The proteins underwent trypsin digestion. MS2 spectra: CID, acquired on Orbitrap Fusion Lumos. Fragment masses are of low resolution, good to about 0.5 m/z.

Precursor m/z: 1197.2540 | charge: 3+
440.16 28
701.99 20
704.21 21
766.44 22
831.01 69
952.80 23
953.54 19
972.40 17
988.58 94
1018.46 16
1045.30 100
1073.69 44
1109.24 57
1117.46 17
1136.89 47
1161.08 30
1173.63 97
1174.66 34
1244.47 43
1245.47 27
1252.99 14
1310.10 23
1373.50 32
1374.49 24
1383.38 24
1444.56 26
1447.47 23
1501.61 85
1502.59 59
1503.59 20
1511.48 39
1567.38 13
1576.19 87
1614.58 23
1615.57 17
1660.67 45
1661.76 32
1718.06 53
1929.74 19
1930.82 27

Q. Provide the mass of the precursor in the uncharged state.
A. First m/z − 1.00728, then × 3: 3588.740 Da.

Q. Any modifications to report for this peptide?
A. Yes. Modification list: a TMTpro tag on the N-terminus.

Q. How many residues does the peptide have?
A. Number of residues: 30.

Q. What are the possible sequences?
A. (tmtpro)-QRDQGEVGVEEEPFALGAEASNFQQEPAPR (99%)

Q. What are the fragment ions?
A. 440.16 y4+; 972.40 y8+; 1244.47 y11+; 1373.50 y12+; 1444.56 y13+; 1501.61 y14+; 1614.58 y15+; 1929.74 y18+; 704.21 b3+; 1018.46 b6+; 1117.46 b7+; 701.99 b10++; 766.44 b11++; 1660.67 b12+; 831.01 b12++; 952.80 b14++; 988.58 b15++; 1045.30 b16++; 1073.69 b17++; 1109.24 b18++; 1173.63 b19++; 1252.99 b21++; 1310.10 b22++; 1383.38 b23++; 1447.47 b24++; 1511.48 b25++; 1576.19 b26++; 1245.47 y11+ isotope; 1374.49 y12+ isotope; 1502.59 y14+ isotope; 1615.57 y15+ isotope; 1661.76 b12+ isotope; 1930.82 y18+ isotope

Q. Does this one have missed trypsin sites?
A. Yes: after R2 (1 in all).

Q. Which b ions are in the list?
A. b3, b6, b7, b10, b11, b12, b14, b15, b16, b17, b18, b19, b21, b22, b23, b24, b25 and b26.

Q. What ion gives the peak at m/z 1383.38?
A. m/z 1383.38, ion b23++, the first 23 residues (QRDQGEVGVEEEPFALGAEASNF), charge 2+.